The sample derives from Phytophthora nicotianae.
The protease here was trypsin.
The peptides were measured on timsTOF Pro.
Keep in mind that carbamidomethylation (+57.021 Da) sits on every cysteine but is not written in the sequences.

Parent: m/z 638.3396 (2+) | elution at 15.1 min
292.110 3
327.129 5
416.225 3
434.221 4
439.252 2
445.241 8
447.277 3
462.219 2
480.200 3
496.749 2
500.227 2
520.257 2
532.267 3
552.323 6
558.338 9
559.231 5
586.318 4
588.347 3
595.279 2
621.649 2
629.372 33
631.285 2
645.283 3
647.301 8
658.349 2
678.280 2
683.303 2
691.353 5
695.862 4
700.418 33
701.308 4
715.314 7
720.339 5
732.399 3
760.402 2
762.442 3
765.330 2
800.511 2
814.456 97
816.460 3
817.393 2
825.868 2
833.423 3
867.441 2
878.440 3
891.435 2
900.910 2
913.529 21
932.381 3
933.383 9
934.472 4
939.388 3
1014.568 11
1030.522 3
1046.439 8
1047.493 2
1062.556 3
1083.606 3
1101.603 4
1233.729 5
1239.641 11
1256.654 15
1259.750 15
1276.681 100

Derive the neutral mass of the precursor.
1274.665 Da, calculated as (m/z − 1.00728) × 2.

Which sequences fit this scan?
SSSTVNAALQAAR 0.99

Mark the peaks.
b5	462.219
y5	558.338
b6-NH3	559.231
y12-NH3++	586.318
y6	629.372
b7	647.301
y7	700.418
b8-NH3	701.308
y8	814.456
y9	913.529
y10	1014.568
b11	1030.522
y11-H2O	1083.606
y11	1101.603

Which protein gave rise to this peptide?
fructose-bisphosphate aldolase (AM588_10005786, A0A0W8DBU9), residues 38 to 50; number of other genes with the same peptide: 6.